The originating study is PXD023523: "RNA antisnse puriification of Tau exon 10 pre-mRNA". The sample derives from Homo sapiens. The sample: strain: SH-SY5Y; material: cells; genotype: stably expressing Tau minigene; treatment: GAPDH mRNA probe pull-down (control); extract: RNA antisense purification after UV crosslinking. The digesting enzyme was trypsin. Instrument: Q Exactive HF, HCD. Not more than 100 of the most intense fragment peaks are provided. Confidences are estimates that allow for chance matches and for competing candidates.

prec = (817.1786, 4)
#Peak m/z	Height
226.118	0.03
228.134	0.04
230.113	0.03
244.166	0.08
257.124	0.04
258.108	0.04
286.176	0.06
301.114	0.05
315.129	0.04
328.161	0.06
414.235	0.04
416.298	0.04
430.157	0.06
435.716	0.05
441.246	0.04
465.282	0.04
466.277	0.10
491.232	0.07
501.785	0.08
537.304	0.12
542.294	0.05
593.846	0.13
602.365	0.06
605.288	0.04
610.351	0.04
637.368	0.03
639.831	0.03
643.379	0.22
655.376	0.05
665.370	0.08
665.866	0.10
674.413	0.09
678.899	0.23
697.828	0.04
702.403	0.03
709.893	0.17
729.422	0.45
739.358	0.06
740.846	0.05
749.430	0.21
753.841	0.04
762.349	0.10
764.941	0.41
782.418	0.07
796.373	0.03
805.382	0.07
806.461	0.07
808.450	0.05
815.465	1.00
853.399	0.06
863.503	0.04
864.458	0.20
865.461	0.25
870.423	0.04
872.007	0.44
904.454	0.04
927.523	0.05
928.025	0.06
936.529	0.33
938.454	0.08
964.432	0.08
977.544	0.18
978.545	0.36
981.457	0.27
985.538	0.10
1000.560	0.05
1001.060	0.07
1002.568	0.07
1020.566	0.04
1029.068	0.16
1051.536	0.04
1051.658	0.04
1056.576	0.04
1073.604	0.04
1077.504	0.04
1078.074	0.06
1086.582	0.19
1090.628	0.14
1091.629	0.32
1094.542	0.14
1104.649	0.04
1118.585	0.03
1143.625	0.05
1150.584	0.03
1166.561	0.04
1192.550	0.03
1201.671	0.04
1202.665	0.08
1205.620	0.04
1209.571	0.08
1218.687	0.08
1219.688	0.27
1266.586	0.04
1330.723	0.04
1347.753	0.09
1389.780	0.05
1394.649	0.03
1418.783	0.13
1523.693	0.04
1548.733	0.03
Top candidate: ALK(+43.01)HMDGGQIDGQEITATAVLAPWPRPPPR (prob. 0.85) or something else (prob. 0.15)
Elemental formula: C144H229N43O42S
Precursor error: +0.8 ppm
Share of listed intensity explained: 57%
Bond coverage: 18 of 29
Peak assignments: [(815.47, "y15++"), (729.42, "y13++"), (872.01, "y16++"), (764.94, "y14++"), (936.53, "y17++"), (981.46, "b9"), (678.90, "y12++"), (643.38, "y11++"), (1086.58, "y20++"), (1029.07, "y19++"), (1094.54, "b10"), (593.85, "y10++"), (537.30, "y9++"), (466.28, "y4"), (985.54, "y8-NH3"), (762.35, "b14++"), (1209.57, "b11"), (964.43, "b9-NH3"), (501.79, "y8++"), (1001.06, "y18++ isotope"), (1002.57, "y8"), (491.23, "b9++"), (806.46, "y15-H2O++"), (853.40, "b8"), (286.18, "internal ITA"), (430.16, "internal DGQE"), (928.03, "y17-H2O++ isotope"), (1078.07, "y20-NH3++"), (739.36, "b6"), (301.11, "internal DGQ"), (1000.56, "y18++"), (927.52, "y17-H2O++"), (1266.59, "b12"), (753.84, "b14-NH3++"), (605.29, "b11++"), (697.83, "b13++"), (1056.58, "y9-NH3"), (315.13, "internal GQE"), (1523.69, "b14"), (1073.60, "y9"), (258.11, "internal QE"), (230.11, "internal QE-CO"), (702.40, "y6-NH3"), (1192.55, "b11-NH3"), (796.37, "b7"), (1394.65, "b13")]